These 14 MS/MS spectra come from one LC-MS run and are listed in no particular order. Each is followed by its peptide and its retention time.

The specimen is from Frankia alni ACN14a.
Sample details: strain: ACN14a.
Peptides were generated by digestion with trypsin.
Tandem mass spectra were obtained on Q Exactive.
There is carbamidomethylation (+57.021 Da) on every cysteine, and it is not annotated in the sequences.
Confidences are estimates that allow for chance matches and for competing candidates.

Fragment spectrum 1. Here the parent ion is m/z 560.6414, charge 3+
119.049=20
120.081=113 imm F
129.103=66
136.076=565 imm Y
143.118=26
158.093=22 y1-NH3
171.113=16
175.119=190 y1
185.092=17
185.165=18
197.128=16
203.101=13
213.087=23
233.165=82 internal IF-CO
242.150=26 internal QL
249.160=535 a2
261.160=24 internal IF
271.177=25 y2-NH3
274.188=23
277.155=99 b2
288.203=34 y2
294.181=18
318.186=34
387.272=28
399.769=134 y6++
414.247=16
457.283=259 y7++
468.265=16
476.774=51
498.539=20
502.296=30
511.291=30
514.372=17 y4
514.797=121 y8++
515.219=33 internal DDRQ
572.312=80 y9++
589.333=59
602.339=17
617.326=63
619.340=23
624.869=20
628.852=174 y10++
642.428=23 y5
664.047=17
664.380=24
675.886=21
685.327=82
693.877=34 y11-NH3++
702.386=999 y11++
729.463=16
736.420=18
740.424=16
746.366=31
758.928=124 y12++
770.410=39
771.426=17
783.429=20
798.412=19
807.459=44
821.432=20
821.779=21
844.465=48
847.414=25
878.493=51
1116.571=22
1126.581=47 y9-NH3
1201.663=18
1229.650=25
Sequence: YIFLDDDRQLILR
Probability: 0.99
RT (min): 53.5

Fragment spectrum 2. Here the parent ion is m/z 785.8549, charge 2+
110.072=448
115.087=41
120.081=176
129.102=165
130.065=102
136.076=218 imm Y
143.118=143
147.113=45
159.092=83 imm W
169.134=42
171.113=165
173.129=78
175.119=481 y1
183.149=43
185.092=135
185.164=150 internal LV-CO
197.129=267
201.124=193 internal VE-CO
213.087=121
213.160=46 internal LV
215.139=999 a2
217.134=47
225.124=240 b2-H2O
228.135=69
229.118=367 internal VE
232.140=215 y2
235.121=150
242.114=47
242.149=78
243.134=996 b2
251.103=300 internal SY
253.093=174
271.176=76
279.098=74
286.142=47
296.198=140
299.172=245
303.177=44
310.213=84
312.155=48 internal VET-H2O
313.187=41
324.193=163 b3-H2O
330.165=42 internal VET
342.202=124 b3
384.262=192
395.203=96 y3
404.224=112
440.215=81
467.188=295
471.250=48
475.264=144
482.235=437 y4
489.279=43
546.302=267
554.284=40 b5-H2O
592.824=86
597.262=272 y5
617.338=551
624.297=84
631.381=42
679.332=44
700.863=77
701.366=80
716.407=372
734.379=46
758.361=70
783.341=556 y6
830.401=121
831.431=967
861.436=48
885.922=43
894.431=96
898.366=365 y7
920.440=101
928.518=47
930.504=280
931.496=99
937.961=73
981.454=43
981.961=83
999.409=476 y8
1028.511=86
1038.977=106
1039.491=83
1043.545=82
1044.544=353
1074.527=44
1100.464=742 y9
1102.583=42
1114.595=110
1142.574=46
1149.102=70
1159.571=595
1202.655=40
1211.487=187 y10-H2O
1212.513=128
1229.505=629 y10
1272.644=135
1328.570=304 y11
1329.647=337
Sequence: ELVETTDWDSYGR
Probability: 0.99
Apparently also in the isolation window: AGIGLDNVDVAAATQR (2+, m/z 785.91): b3 242.149, b4 299.172, y2 303.177, y3 404.224, y4 475.264, y5 546.302, y6 617.338, y7 716.407, y8 831.431, y9 930.504, y10 1044.544, y11 1159.571
RT (min): 46.5

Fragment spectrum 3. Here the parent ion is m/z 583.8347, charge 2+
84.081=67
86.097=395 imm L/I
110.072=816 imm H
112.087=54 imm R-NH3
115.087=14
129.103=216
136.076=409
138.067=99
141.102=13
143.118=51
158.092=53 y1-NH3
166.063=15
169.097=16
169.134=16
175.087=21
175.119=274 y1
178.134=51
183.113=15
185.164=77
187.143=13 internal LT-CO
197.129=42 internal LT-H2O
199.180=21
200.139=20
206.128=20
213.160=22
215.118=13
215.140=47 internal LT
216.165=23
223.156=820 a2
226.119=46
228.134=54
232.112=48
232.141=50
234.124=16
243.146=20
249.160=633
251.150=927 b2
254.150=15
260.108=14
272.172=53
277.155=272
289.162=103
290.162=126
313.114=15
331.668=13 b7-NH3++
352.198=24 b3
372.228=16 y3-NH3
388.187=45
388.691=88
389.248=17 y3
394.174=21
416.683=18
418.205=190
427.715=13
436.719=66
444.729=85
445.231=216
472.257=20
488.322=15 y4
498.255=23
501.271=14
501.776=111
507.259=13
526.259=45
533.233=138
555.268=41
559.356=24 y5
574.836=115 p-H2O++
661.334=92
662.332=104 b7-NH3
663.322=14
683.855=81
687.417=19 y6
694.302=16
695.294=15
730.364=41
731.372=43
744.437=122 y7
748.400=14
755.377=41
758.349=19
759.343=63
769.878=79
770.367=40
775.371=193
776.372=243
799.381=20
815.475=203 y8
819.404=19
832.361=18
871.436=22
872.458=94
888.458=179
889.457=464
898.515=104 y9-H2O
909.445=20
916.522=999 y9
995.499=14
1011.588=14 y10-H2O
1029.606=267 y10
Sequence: HLTAGQAVTLR
Probability: 0.99
RT (min): 23.7

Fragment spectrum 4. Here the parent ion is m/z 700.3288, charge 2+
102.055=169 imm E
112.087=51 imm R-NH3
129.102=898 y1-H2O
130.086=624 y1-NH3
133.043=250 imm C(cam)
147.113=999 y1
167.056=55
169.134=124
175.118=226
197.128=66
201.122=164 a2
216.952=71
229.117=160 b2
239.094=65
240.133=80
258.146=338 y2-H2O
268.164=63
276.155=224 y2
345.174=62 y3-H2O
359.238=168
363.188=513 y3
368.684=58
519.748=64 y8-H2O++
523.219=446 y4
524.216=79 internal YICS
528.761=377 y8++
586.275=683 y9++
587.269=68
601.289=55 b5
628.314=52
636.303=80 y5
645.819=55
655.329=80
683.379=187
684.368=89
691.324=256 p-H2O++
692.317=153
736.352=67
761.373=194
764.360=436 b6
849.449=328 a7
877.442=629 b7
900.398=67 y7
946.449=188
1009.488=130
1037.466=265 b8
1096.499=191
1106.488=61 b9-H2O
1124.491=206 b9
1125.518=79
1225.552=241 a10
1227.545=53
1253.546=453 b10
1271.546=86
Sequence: VEDRTYICSEK
Probability: 0.99
RT (min): 17.4

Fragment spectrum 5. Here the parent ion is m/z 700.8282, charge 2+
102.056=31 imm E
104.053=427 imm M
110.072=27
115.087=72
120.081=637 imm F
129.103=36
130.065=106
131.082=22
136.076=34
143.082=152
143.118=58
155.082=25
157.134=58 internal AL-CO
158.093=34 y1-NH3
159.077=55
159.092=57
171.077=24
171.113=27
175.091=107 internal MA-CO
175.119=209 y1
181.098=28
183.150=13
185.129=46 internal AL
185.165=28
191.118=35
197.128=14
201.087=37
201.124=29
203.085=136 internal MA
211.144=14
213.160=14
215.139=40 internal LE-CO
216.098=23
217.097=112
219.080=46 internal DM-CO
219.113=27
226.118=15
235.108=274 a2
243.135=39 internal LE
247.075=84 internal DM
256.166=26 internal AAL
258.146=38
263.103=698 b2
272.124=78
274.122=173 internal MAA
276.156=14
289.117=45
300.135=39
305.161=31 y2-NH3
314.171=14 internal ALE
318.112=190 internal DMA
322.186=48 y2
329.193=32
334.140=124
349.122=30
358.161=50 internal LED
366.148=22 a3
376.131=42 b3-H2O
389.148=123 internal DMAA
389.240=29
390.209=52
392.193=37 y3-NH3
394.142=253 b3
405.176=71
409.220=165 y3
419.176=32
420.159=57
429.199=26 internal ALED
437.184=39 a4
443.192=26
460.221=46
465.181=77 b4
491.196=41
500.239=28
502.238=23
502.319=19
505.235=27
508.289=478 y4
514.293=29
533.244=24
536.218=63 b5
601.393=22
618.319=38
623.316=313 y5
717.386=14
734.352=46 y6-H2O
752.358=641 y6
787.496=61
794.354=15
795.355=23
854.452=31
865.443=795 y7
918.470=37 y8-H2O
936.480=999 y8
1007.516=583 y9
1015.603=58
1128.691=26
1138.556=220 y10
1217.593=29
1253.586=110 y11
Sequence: FDMAALEDVSFR
Probability: 0.99
Apparently also in the isolation window: AAELDLSVVLIEK (2+, m/z 700.41): b2 143.082, b3 272.124, y2 276.156, y3 389.240, b5 500.239, y5 601.393, y7 787.496, y9 1015.603, y10 1128.691
RT (min): 56.7

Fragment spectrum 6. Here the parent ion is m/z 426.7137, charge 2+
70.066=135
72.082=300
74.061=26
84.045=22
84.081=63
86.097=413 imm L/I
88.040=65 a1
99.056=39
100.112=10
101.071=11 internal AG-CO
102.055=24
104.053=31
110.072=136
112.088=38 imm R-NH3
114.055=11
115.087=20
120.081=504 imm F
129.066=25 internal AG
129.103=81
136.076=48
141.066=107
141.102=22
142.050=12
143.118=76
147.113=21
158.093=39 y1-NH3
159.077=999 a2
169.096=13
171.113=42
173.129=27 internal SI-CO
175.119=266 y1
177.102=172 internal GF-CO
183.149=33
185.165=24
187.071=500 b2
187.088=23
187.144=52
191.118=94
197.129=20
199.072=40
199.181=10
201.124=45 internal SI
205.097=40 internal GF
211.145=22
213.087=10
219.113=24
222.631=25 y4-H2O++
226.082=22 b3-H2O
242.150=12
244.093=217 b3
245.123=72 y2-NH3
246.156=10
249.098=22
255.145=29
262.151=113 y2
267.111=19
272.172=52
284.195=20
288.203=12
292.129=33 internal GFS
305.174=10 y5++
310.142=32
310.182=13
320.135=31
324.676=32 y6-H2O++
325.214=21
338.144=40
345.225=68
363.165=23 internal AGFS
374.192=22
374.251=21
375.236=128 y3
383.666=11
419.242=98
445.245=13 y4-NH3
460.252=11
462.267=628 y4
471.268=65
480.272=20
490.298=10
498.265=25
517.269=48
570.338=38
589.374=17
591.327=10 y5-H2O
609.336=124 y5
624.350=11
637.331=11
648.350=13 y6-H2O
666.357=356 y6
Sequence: DAGFSISR
Probability: 0.99
RT (min): 33.0

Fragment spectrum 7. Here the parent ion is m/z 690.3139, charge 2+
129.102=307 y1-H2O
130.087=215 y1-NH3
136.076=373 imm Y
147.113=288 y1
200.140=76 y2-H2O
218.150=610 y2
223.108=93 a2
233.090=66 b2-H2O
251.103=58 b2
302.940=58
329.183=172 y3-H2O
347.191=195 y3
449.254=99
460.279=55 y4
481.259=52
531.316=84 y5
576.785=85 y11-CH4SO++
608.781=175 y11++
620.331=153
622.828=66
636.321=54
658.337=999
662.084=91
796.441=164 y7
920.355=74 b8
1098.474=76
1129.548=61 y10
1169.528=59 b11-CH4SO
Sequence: YSEGM[Oxidation]HQAIEAK
Probability: 0.99
RT (min): 12.6

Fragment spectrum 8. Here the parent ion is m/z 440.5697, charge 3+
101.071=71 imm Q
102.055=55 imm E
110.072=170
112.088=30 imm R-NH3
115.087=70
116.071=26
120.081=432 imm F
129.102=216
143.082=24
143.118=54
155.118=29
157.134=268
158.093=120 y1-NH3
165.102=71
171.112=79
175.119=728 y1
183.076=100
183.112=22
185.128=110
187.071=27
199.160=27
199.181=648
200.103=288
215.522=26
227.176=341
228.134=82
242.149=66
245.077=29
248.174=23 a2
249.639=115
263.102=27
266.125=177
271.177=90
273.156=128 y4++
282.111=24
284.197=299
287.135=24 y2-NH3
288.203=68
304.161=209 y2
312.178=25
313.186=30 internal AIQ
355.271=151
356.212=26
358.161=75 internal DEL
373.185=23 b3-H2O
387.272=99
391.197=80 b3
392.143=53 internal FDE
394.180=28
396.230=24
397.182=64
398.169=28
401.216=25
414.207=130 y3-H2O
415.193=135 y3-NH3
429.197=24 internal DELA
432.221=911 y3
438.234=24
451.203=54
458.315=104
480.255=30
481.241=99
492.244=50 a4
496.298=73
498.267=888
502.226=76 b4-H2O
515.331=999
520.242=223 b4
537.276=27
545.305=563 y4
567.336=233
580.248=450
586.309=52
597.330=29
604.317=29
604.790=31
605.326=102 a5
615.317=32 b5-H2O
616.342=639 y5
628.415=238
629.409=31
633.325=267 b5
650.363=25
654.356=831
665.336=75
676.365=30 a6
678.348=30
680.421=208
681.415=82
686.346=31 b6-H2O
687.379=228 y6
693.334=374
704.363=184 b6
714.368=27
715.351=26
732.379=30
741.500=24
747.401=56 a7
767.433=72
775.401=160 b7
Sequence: KFDELAAIQER
Probability: 0.99
Apparently also in the isolation window: HQQGEIIGAVLR (3+, m/z 440.92): b2 266.125, y2 288.203, y3 387.272, b4 451.203, y5 515.331, b5 580.248, y6 628.415, b6 693.334, y7 741.500
RT (min): 36.0

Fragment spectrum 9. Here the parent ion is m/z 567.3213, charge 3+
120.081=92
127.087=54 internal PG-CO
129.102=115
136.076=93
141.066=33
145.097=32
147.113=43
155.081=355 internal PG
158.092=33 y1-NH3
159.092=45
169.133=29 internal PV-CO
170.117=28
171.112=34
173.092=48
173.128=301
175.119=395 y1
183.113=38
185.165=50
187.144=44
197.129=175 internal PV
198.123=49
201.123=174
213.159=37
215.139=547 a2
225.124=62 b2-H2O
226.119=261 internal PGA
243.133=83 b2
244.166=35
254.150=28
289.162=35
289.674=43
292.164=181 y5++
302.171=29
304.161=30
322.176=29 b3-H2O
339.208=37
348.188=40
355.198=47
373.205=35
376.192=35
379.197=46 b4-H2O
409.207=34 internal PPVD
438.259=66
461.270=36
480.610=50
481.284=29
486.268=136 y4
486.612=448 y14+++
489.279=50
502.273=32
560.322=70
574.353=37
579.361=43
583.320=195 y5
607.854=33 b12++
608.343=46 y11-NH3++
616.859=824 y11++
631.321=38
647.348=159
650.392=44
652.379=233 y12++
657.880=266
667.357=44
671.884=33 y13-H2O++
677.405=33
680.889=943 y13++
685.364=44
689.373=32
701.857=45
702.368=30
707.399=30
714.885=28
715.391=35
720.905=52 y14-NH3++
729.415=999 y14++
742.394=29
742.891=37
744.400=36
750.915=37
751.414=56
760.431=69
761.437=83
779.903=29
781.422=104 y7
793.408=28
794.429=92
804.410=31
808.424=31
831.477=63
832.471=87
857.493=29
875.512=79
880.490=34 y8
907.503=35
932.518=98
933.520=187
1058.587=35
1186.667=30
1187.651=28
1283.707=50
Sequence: ELPGAPVRVPTPPVDR
Probability: 0.99
RT (min): 41.2

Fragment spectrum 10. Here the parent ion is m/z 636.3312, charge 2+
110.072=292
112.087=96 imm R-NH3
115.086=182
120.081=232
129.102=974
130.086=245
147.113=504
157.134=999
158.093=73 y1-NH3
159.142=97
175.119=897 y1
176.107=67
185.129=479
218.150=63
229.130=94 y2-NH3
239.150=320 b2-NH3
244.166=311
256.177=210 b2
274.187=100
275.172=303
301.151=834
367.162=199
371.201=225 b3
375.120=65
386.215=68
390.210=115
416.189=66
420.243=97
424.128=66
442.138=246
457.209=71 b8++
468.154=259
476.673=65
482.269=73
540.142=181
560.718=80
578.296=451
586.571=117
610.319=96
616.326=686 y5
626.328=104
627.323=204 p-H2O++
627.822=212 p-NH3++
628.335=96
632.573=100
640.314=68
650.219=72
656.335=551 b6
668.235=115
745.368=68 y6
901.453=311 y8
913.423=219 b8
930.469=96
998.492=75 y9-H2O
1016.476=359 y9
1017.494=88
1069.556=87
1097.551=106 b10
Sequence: VRDGVEPCIAR
Probability: 0.99
RT (min): 21.1

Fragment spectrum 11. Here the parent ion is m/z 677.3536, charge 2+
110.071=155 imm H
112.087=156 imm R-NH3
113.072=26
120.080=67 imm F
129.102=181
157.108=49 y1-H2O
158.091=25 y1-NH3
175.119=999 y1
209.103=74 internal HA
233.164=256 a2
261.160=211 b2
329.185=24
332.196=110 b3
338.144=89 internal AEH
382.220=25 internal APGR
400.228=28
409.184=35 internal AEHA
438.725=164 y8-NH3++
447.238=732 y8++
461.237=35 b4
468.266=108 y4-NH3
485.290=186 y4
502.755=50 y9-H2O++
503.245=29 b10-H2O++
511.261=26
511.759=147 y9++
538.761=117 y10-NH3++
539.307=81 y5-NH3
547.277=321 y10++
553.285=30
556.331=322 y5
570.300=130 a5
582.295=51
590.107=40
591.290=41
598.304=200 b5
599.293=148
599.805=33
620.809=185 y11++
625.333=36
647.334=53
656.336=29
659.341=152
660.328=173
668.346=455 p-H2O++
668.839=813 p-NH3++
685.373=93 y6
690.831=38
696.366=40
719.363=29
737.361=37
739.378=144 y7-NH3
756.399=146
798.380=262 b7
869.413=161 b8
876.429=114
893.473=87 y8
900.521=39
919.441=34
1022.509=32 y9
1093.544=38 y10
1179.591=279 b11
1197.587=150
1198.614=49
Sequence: LFAEHAEAPGRR
Probability: 0.99
RT (min): 17.0

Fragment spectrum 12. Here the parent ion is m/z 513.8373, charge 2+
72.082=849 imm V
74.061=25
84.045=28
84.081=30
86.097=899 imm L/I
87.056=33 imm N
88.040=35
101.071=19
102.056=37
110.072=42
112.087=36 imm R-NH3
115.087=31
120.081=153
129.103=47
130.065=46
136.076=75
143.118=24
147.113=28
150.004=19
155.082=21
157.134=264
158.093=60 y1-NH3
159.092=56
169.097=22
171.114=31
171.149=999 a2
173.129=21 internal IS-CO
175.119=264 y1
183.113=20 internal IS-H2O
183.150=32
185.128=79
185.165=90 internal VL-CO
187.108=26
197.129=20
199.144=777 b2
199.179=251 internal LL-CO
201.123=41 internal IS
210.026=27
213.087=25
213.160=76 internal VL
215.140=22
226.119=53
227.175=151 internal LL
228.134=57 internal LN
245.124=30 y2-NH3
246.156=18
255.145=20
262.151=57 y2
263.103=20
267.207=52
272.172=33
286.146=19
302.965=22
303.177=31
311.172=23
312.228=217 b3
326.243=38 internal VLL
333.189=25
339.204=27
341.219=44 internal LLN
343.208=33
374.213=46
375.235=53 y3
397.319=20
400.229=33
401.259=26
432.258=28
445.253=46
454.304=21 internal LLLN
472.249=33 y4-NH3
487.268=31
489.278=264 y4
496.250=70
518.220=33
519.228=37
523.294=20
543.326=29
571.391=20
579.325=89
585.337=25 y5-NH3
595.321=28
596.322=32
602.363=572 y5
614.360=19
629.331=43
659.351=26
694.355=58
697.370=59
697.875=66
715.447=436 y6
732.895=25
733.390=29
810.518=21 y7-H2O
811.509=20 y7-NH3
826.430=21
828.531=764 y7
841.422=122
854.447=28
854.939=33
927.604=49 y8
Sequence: VVLLLNISR
Probability: 0.99
RT (min): 53.5

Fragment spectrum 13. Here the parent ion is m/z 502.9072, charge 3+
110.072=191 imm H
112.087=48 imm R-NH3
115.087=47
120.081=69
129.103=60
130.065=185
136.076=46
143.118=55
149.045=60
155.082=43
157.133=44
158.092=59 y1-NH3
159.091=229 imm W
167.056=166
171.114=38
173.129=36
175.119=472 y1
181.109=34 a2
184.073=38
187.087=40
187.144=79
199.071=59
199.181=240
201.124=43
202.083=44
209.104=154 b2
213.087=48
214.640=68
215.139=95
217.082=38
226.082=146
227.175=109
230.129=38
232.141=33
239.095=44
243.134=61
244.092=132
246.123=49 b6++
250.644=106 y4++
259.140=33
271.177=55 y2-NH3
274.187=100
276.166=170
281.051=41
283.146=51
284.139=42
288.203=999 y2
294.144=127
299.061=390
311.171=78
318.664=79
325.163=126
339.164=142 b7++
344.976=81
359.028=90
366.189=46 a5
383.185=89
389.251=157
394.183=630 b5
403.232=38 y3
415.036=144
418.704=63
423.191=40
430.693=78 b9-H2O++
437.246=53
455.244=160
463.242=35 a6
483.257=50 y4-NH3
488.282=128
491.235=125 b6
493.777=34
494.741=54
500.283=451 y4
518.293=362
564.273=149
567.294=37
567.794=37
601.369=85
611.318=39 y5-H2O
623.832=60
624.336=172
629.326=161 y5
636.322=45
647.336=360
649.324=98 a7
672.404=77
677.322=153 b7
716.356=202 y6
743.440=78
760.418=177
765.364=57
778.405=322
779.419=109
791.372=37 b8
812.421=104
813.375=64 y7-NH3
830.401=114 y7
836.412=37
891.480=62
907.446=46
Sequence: HAAGGPWNSEPDIR
Probability: 0.99
RT (min): 29.3

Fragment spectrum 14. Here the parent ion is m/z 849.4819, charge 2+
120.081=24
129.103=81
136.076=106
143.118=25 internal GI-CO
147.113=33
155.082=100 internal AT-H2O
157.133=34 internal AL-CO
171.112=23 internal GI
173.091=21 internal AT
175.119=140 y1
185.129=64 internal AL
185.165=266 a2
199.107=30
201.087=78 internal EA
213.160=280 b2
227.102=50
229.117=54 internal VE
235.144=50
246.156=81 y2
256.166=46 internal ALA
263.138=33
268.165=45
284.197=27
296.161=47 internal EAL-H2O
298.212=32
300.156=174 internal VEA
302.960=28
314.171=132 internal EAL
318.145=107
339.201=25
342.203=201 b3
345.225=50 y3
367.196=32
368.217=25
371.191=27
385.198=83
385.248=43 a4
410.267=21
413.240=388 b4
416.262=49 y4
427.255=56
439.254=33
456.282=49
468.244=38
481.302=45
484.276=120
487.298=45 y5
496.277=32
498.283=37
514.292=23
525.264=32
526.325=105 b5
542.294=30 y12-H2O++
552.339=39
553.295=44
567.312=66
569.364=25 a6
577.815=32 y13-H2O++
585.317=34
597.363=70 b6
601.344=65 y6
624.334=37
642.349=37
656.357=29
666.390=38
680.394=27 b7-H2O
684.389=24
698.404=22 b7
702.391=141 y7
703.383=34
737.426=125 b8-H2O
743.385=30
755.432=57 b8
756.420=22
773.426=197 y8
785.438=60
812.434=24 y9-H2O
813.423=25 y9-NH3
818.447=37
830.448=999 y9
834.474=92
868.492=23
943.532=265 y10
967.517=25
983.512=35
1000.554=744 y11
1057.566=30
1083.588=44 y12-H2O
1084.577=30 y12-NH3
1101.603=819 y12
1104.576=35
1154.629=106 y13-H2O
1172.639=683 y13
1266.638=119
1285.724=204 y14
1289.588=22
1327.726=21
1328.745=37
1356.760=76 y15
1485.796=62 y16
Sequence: IVEALATGIGATNAAVAR
Probability: 0.99
RT (min): 46.9